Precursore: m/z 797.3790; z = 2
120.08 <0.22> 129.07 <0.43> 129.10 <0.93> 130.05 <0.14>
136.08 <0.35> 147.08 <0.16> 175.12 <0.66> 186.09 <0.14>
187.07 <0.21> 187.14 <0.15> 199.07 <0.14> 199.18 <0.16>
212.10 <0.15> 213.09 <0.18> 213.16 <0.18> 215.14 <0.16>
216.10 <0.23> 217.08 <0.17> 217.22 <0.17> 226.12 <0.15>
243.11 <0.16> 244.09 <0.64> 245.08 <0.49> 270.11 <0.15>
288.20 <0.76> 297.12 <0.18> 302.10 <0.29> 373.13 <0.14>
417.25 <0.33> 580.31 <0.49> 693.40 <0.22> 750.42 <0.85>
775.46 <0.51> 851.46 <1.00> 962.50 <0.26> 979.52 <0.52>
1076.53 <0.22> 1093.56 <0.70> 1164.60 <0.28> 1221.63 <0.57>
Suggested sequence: GADEGANQTGLYELR (99%)
Elemental formula: C66H104N20O26; Precursor mass error: +0.2 ppm; Explained intensity: 73%; Cleavages seen: 13 of 14; Observed mass: 1592.743 Da; Order not shown by the fragments: G1-A2
Assignments: b2 at 129.07, immonium Y at 136.08, y1 at 175.12, internal AN at 186.09, internal AD at 187.07, a3 at 216.10, internal DE-CO at 217.08, internal NQ at 243.11, b3 at 244.09, internal DE at 245.08, y2 at 288.20, internal DEG at 302.10, b4 at 373.13, y3 at 417.25, y4 at 580.31, y5 at 693.40, y6 at 750.42, y7 at 851.46, y8-NH3 at 962.50, y8 at 979.52, y9-NH3 at 1076.53, y9 at 1093.56, y10 at 1164.60, y11 at 1221.63

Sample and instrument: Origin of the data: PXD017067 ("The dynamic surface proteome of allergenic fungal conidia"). Peptides were generated by digestion with trypsin. Instrument: Q Exactive.